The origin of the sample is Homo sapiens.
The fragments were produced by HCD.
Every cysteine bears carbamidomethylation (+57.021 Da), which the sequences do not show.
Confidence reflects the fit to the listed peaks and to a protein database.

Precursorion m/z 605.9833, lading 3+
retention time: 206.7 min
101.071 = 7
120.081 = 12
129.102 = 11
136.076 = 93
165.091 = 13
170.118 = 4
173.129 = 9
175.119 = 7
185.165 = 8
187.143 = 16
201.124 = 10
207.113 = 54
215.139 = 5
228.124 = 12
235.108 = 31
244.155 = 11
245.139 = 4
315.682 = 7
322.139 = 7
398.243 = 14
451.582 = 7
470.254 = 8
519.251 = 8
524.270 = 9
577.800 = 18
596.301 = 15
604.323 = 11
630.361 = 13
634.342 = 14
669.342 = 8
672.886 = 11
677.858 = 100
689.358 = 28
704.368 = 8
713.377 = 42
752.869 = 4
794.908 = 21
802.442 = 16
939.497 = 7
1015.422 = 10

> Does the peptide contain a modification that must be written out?
None.

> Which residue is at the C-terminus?
Arginine, written R.

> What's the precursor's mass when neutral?
The m/z less the proton mass (1.00728), all multiplied by 3, is 1814.928 Da.

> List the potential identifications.
ARYASINTHLGIEQSR, probability 0.90

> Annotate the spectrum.
677.858  y12(2+)
136.076  imm Y
207.113  int YA-28
713.377  y13(2+)
235.108  int YA
689.358  y6
794.908  y14(2+)
577.800  y10(2+)
802.442  y7
634.342  y11(2+)
201.124  int SI
173.129  int SI-28
704.368  y13-18(2+)
519.251  y4
669.342  y12-17(2+)
470.254  y8(2+)
939.497  y8
322.139  int YAS
175.119  y1
101.071  imm Q

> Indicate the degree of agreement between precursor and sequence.
From the calculated m/z, 605.9869, an error of -5.9 ppm follows.

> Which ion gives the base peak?
The peak at m/z 677.858 comes from y12(2+), that is, the last 12 residues (SINTHLGIEQSR), charge 2+.